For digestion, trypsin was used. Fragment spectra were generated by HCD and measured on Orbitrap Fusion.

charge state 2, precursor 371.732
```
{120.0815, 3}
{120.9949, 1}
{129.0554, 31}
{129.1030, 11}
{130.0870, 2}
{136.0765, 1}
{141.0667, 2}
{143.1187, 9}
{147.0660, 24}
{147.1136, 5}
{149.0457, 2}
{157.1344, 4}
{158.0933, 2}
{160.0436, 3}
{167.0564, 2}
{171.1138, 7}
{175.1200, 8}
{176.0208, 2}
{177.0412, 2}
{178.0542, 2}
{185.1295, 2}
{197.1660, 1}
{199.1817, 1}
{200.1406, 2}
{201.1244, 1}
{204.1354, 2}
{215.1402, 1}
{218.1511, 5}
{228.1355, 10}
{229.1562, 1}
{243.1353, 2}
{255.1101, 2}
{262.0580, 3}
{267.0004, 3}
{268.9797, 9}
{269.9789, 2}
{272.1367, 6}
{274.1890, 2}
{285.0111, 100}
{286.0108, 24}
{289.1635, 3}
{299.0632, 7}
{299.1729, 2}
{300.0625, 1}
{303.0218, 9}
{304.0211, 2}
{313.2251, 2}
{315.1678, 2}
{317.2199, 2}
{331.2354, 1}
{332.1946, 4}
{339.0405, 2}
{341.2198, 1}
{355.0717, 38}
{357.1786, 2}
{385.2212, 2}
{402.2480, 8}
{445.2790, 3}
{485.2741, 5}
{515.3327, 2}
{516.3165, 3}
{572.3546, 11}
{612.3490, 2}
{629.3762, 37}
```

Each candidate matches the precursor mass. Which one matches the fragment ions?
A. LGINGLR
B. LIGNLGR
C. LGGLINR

Best fit: C

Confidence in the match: 99%
Interpreted peaks:
a2	143.1187
y1-17	158.0933
b2	171.1138
y1	175.1200
a3	200.1406
b3	228.1355
y2-17	272.1367
y2	289.1635
a4	313.2251
b4	341.2198
y3-17	385.2212
y3	402.2480
y4	515.3327
y5	572.3546
y6-17	612.3490
y6	629.3762